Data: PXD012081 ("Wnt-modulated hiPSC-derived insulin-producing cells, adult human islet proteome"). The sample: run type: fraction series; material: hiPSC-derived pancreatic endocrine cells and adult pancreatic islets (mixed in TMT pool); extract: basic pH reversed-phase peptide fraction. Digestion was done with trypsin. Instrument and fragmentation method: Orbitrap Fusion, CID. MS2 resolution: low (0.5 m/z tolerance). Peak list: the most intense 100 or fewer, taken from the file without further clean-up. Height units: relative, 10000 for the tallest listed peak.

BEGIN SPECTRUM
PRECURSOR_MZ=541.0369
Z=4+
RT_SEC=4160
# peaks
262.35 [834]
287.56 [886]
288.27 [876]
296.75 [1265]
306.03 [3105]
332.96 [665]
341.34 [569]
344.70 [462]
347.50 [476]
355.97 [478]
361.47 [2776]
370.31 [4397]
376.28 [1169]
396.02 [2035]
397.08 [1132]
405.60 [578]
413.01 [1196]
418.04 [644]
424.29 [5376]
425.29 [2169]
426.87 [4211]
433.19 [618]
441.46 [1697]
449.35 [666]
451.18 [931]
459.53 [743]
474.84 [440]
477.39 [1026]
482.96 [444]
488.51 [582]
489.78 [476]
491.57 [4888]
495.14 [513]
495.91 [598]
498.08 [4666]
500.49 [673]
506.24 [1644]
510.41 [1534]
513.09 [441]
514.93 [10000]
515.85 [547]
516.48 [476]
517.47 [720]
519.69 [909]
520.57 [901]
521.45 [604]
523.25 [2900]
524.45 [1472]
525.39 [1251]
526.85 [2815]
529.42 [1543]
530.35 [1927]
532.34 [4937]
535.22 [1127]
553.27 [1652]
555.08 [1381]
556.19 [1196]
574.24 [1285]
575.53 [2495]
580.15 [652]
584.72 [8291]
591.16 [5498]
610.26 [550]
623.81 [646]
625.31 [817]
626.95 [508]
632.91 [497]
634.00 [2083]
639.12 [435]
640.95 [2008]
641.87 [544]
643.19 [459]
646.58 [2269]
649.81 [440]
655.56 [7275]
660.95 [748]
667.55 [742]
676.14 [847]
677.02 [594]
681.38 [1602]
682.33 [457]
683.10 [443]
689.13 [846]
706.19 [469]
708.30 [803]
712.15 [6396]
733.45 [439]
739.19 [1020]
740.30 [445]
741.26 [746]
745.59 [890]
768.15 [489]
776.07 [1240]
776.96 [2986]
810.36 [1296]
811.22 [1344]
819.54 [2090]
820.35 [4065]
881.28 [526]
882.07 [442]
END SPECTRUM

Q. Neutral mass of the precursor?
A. By the relation M = (m/z − 1.00728) × 4, M is 2160.118 Da.

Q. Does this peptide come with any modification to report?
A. Yes. Modification entry: a TMT 6/10/11-plex tag on the N-terminus.

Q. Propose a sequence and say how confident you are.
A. [TMT6plex]-GHVSELEADLAEQQHLR
Assignment confidence: very high
Other contenders: none found

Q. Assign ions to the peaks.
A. 262.35 = b_3²⁺, 288.27 = y_2, 306.03 = b_4²⁺, 370.31 = b_5²⁺, 424.29 = b_2, 426.87 = b_6²⁺, 441.46 = y_7²⁺, 491.57 = b_7²⁺, 498.08 = y_8²⁺, 523.25 = b_3, 526.85 = b_8²⁺, 553.27 = y_4, 584.72 = b_9²⁺, 591.16 = y_10²⁺, 610.26 = b_4, 640.95 = b_10²⁺, 655.56 = y_11²⁺, 681.38 = y_5, 682.33 = y_5+i, 712.15 = y_12²⁺, 810.36 = y_6, 820.35 = y_14²⁺

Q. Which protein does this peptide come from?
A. Huntingtin-interacting protein 1 (HIP1, O00291), residues 407 to 423.

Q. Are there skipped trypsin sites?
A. It has none.

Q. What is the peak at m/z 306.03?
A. Assignment for m/z 306.03: b_4²⁺, i.e. the first 4 residues (GHVS), charge 2+.

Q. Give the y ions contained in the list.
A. y2, y4, y5, y6, y7, y8, y10, y11, y12 and y14.